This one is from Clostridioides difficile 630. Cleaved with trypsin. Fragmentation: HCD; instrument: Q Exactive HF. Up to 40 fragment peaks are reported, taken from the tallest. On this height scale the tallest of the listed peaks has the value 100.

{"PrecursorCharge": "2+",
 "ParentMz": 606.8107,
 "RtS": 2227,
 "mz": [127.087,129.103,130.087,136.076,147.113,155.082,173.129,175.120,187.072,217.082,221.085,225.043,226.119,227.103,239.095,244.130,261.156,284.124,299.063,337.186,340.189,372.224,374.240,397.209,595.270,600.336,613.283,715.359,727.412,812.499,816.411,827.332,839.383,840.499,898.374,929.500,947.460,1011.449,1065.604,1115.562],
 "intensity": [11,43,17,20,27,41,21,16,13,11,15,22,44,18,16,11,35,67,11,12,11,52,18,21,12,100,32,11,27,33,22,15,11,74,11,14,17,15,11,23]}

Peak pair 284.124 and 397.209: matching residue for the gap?
Gap 113.085: leucine or isoleucine (L/I), residue mass 113.084.

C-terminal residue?
The residue is lysine (K).

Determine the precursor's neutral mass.
From (m/z − 1.00728) × 2 we get 1211.607 Da.

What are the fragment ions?
a2 (127.087) | y1-H2O (129.103) | y1-NH3 (130.087) | y1 (147.113) | b2 (155.082) | int(GE) (187.072) | int(TD) (217.082) | int(PE) (227.103) | y2-NH3 (244.130) | y2 (261.156) | b3 (284.124) | int(PEI) (340.189) | y3 (374.240) | b4 (397.209) | b6-H2O (595.270) | y5 (600.336) | b6 (613.283) | y6 (715.359) | y7 (816.411) | b8 (839.383) | y8 (929.500) | y10 (1115.562)

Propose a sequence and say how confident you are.
PGELTDPEINK
Est. probability: 0.99

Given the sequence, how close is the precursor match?
The m/z should be 606.8090 in theory, so the error is +2.9 ppm.